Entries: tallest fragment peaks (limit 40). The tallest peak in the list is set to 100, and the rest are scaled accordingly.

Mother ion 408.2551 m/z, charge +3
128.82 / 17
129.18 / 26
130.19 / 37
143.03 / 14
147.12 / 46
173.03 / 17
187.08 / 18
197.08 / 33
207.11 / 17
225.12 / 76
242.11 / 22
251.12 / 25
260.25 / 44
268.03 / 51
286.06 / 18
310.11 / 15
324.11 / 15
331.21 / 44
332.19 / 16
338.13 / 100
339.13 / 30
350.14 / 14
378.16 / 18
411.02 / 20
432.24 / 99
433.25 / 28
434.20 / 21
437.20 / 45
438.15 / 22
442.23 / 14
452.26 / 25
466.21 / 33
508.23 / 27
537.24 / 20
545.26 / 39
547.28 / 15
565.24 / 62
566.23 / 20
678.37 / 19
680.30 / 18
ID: SHIVAGLLTALK - 0.99
Mods: none
Chemical formula: C56H99N15O15
Theoretical neutral mass: 1221.7445 Da
Precursor mass error: -0.8 ppm
Explained intensity: 61%
Cleavages seen: 10 of 11
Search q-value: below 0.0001
From protein: DNA topoisomerase (ATP-hydrolyzing) (Tery_1901, Q114B8)
Location: 386-397
Peaks accounted for:
147.12 y1
197.08 a2
207.11 b2-H2O
225.12 b2
242.11 y2-H2O
260.25 y2
310.11 a3
331.21 y3
338.13 b3
432.24 y4
433.25 y4 iso1
437.20 b4
508.23 b5
545.26 y5
547.28 b6-H2O
565.24 b6
566.23 b6 iso1
678.37 b7

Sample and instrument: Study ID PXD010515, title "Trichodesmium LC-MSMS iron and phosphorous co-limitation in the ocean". Sample organism: Trichodesmium erythraeum IMS101. Recorded for this sample: strain: IMS101. The digesting enzyme was trypsin. These spectra were measured on Orbitrap Fusion. Expect fragment mass errors of up to 0.5 m/z.